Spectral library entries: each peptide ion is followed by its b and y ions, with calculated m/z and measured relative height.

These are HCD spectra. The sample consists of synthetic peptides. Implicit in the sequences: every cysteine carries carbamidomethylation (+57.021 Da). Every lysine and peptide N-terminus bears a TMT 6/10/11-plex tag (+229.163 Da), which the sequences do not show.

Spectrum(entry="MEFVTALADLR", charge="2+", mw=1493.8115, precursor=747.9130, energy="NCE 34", mass_to_charge=np.array([175.1190,288.2030,361.2107,403.2299,490.2533,587.3511,637.3217,658.3882,736.3901,759.4359,837.4378,858.5043,908.4749,1005.5728,1021.5590,1092.5961,1134.6154,1207.6230]), y=np.array([10,100,7,1,10,1,8,1,11,4,7,2,9,4,5,3,5,28]), assignment=["y1","y2","b1","y3","b2","y5","b3","y6","b4","y7","b5","y8","b6","y9","b7","b8","y10","b9"])

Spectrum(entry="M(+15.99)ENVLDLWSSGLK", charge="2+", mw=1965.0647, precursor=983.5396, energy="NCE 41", mass_to_charge=np.array([376.2757,377.2056,489.3598,506.2482,546.3813,620.2911,633.4133,720.4453,832.4436,906.5247,947.4705,1019.6087,1060.5546,1134.6356,1247.7197,1346.7881,1460.8311,1589.8737]), y=np.array([100,10,22,6,49,15,51,68,1,40,13,38,4,18,12,3,3,2]), assignment=["y1","b1","y2","b2","y3","b3","y4","y5","b5","y6","b6","y7","b7","y8","y9","y10","y11","y12"])

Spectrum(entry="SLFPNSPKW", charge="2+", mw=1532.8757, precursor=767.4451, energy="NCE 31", mass_to_charge=np.array([317.2022,430.2863,479.2714,552.8056,562.3550,577.3547,659.4078,665.4002,674.4075,746.4398,788.4504,860.4828,875.4824,957.5355,1104.6040,1217.6880]), y=np.array([17,40,3,2,2,67,33,26,16,13,9,7,15,100,23,9]), assignment=["b1","b2","y6(2+)","y7(2+)","y2","b3","y3","b8(2+)","b4","y4","b5","y5","b6","y6","y7","y8"])

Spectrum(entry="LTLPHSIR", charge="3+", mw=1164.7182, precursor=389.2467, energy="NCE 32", mass_to_charge=np.array([175.1190,256.6506,288.2030,305.1770,343.2543,375.2350,396.2525,439.7685,444.3019,512.2939,557.3860,609.3467,654.4388,823.4785]), y=np.array([61,21,8,24,26,61,4,1,100,53,76,41,3,3]), assignment=["y1","y4(2+)","y2","y5(2+)","b1","y3","b5(2+)","b6(2+)","b2","y4","b3","y5","b4","y7"])

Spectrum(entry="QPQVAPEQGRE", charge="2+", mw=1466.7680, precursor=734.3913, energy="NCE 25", mass_to_charge=np.array([358.2288,489.2416,555.7805,583.3401,660.8647,682.4086,715.3369,753.4457,786.3741,979.5410,1013.5010,1107.5996,1110.5538]), y=np.array([100,18,8,4,13,12,11,19,10,15,1,3,83]), assignment=["b1","y4","y10(2+)","b3","b10(2+)","b4","y6","b5","y7","b7","y9","b8","y10"])

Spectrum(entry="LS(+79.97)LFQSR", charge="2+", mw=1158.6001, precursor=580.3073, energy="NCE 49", mass_to_charge=np.array([175.1190,262.1510,343.2543,390.2096,537.2780,650.3621]), y=np.array([100,27,60,11,18,9]), assignment=["y1","y2","b1","y3","y4","y5"])

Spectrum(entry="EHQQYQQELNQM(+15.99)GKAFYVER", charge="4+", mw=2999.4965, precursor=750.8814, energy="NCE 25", mass_to_charge=np.array([175.1190,304.1616,312.6688,359.2128,376.6981,403.2299,458.2297,496.2717,522.2590,566.2933,567.6379,586.2883,599.8427,624.3303,650.8096,653.3383,673.3604,696.0245,707.3516,713.3617,737.3897,739.7089,752.3889,764.3731,784.3988,793.0651,794.4112,828.4024,835.7513,850.9532,866.7652,901.9201,915.4745,942.8022,979.5038,1043.5331,1125.0647,1189.0940]), y=np.array([10,5,16,4,90,3,59,38,82,9,4,47,20,23,75,5,20,3,31,9,28,5,20,9,7,6,68,12,5,59,6,11,83,6,100,66,45,9]), assignment=["y1","y2","b3(2+)","b1","b4(2+)","y3","b5(2+)","b2","b6(2+)","y4","y12(3+)","b7(2+)","y8(2+)","b3","b8(2+)","y14(3+)","y9(2+)","y15(3+)","b9(2+)","y5","y10(2+)","b14(3+)","b4","b10(2+)","y6","y17(3+)","y11(2+)","b11(2+)","y18(3+)","y12(2+)","b17(3+)","b12(2+)","y13(2+)","b19(3+)","y14(2+)","y15(2+)","y16(2+)","y17(2+)"])

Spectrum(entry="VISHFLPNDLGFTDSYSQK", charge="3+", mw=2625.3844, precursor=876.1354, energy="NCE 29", mass_to_charge=np.array([329.2386,333.7104,376.2757,407.2447,442.3227,463.7867,504.3343,512.3130,529.3547,569.3345,591.3663,626.8480,666.4136,683.3900,711.9008,754.4297,813.4821,835.9588,841.4617,850.9201,893.4723,907.4621,926.5661,936.9883,956.4886,1057.5364,1137.6617,1204.6047,1252.6887,1261.6262,1365.7728,1374.7102,1422.7943,1489.7372,1603.7802,1700.8329]), y=np.array([6,37,30,47,10,22,15,1,14,7,44,49,39,17,32,22,55,3,39,25,9,4,100,4,34,48,1,19,6,51,3,13,3,6,3,16]), assignment=["b1","b4(2+)","y1","b5(2+)","b2","b6(2+)","y2","b7(2+)","b3","b8(2+)","y3","b9(2+)","b4","b10(2+)","b11(2+)","y4","b5","b13(2+)","y5","y13(2+)","b14(2+)","y14(2+)","b6","b15(2+)","y6","y7","b8","y8","b9","y9","b10","y10","b11","y11","y12","y13"])

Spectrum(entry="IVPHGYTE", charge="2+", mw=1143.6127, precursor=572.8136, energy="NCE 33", mass_to_charge=np.array([148.0604,249.1081,338.7208,343.2543,367.2315,412.1714,442.3227,448.7632,499.2870,539.3754,606.2518,676.4344,703.3046,733.4558,896.5192]), y=np.array([2,18,40,7,100,2,43,28,12,9,2,17,4,7,2]), assignment=["y1","y2","b4(2+)","b1","b5(2+)","y3","b2","b6(2+)","b7(2+)","b3","y5","b4","y6","b5","b6"])

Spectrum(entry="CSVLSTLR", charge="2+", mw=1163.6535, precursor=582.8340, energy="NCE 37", mass_to_charge=np.array([175.1190,288.2030,390.2009,476.2827,477.2329,576.3013,589.3668,688.4352,689.3854,775.4672,776.4174,877.4651,990.5491]), y=np.array([100,5,19,7,14,40,7,5,28,26,23,28,16]), assignment=["y1","y2","b1","y4","b2","b3","y5","y6","b4","y7","b5","b6","b7"])

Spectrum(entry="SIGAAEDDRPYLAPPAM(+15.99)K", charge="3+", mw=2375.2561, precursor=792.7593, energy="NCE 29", mass_to_charge=np.array([317.2022,346.2041,376.2757,394.7305,430.2863,487.3078,523.3112,558.3448,572.7935,629.3820,691.4010,694.8997,702.8515,752.4132,758.4246,759.3935,788.4538,794.9120,809.9266,843.4385,859.4909,873.4515,874.4479,909.9665,927.4834,945.4850,973.9958,988.4785,1001.0011,1030.5378,1144.5796,1232.6910,1404.6957,1588.8169]), y=np.array([29,3,21,20,18,10,3,15,44,15,5,24,5,60,17,15,36,30,6,7,5,100,39,2,7,3,10,33,5,5,2,8,2,12]), assignment=["b1","y4(2+)","y1","y5(2+)","b2","b3","y2","b4","b9(2+)","b5","y4","y10(2+)","b11(2+)","y11(2+)","b6","b12(2+)","y5","b13(2+)","y12(2+)","b14(2+)","y6","b7","y13(2+)","y14(2+)","b16(2+)","y15(2+)","y16(2+)","b8","b17(2+)","y17(2+)","b9","y9","b11","b13"])